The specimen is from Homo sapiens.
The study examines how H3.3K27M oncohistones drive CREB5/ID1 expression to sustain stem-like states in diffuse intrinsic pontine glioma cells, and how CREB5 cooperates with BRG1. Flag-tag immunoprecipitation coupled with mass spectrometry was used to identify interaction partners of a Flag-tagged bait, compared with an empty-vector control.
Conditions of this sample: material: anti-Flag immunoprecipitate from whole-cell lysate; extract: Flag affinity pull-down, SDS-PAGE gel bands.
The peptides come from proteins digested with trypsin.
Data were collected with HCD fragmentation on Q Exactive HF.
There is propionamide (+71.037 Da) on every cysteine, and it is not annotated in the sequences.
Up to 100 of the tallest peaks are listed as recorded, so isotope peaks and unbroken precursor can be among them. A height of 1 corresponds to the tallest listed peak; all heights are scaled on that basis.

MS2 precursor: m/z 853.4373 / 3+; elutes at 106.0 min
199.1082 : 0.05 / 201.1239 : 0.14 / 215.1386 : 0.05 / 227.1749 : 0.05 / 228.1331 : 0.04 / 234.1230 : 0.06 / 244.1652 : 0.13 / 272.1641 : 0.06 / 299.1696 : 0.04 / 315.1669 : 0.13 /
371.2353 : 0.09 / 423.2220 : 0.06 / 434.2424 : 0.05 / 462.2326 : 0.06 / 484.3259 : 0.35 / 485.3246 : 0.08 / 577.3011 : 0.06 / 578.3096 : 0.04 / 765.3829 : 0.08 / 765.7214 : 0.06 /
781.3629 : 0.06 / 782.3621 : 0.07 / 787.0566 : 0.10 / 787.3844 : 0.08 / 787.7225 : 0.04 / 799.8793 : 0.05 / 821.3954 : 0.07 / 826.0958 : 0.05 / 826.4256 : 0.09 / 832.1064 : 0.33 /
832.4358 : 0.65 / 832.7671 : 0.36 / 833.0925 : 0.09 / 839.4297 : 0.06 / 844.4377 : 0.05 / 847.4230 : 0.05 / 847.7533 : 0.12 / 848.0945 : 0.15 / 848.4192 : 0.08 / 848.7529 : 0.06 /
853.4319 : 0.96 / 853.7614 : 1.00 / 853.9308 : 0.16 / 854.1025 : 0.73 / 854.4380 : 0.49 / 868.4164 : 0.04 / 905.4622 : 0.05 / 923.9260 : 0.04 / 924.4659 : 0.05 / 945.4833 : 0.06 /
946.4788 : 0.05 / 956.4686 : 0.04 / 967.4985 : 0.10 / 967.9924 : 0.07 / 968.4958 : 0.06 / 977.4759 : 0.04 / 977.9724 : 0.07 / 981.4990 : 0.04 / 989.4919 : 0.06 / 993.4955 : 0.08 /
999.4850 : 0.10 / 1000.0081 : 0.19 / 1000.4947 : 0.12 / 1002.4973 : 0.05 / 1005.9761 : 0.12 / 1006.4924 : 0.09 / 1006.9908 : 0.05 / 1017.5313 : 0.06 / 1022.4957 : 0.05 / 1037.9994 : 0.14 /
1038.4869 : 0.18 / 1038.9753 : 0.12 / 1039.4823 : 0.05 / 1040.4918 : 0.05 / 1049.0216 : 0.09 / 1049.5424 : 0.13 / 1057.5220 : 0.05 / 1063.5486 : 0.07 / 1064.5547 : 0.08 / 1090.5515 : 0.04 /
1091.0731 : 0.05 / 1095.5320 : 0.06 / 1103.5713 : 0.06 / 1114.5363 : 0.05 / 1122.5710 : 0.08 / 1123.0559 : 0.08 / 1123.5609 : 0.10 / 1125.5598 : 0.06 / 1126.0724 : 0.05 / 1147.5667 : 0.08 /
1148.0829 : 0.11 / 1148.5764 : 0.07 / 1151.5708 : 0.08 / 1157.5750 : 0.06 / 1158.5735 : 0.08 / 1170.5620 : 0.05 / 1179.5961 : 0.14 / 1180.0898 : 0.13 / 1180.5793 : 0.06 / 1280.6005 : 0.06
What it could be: no confident match